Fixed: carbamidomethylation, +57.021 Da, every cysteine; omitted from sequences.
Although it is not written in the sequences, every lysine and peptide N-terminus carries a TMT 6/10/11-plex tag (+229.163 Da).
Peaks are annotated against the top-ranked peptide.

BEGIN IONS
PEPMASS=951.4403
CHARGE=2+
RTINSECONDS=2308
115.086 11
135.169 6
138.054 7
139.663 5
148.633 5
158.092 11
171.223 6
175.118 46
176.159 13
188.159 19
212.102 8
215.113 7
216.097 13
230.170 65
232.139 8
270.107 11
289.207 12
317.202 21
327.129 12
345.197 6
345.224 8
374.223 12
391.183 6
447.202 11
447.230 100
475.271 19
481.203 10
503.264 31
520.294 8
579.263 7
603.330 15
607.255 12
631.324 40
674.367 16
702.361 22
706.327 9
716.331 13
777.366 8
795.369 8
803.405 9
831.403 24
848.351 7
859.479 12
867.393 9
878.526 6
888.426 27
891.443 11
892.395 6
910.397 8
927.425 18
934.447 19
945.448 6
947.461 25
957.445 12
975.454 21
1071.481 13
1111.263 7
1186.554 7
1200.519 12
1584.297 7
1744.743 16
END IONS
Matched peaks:
  447.23 y4
  230.17 whole tag
  175.12 y1
  631.32 b4
  503.26 b3
  888.43 b7
  947.46 a8
  831.40 b6
  702.36 b5
  317.20 b1
  975.45 b8
  475.27 a3
  927.43 y10
  674.37 a5
  603.33 a4
  716.33 y7
  1071.48 y12
  216.10 SQ internal
  957.45 b8-H2O
  1200.52 y13
  374.22 b2
  289.21 a1
  327.13 GPGD internal
  270.11 PGD internal
  158.09 y1-NH3
  481.20 PGGPGD internal
  803.41 a6
  212.10 PGG internal
  910.40 y10-NH3
  232.14 y2
  1186.55 b11
  215.11 y2-NH3
Putative peptide: SGEQAEGSPGGPGDSQGR (confidence 0.99)
Modifications: only the fixed ones
Precursor error: -2.8 ppm
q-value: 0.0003
Protein: Cyclin-dependent kinase inhibitor 1 (CDKN1A, P38936)
Residues: 123-140
Species: Homo sapiens
Precursor neutral mass: 1900.866 Da

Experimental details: The analysed material came from Homo sapiens. Sample conditions: strain: KKU-213; material: biliary tract cancer cells; extract: whole proteome. Cleavage enzyme: trypsin. Spectrometer: Q Exactive.